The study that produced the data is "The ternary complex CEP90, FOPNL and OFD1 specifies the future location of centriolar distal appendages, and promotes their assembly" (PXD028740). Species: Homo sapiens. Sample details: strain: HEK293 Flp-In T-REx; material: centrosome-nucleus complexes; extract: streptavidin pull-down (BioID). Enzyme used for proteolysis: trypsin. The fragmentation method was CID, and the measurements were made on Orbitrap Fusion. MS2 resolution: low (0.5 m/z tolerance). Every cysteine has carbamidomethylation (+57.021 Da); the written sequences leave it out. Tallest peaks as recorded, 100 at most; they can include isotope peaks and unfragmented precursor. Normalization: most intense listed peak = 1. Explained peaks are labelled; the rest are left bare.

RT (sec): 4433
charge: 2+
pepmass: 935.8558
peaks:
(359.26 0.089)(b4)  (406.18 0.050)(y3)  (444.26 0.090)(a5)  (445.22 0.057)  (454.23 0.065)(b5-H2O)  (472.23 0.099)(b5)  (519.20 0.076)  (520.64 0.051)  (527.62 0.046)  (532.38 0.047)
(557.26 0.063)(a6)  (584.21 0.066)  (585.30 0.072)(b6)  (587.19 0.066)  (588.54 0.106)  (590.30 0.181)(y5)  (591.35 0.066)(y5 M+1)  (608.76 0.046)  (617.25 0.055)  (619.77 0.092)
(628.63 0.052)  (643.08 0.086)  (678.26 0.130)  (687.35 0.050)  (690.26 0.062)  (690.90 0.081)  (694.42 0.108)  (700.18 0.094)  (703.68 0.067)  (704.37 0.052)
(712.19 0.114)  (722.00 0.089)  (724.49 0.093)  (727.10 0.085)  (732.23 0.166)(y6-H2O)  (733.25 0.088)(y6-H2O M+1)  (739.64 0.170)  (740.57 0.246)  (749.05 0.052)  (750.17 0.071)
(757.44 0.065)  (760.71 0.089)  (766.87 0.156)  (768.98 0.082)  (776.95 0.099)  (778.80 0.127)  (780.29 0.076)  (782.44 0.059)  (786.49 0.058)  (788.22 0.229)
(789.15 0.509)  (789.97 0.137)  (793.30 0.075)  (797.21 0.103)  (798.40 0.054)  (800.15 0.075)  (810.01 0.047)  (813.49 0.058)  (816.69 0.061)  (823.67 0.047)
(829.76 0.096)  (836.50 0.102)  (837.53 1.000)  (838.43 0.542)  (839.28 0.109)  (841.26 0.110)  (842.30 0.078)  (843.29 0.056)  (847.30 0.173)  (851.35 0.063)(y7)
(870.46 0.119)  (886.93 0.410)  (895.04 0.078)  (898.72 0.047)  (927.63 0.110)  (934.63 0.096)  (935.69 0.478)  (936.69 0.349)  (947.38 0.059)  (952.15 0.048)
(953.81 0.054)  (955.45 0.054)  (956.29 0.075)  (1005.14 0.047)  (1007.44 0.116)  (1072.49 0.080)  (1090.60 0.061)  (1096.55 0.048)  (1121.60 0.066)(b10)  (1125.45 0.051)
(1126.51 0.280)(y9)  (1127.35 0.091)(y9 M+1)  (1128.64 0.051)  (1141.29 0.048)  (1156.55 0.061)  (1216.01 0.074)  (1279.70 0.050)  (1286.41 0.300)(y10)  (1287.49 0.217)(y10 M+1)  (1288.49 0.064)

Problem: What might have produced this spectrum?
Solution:
  DGGELLCCDTCPSSYH (very strong, 99%)

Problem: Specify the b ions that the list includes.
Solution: b4, b5, b6 and b10.

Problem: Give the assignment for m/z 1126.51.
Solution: Peak at m/z 1126.51, assigned y9: the last 9 residues (CDTCPSSYH), charge 1+.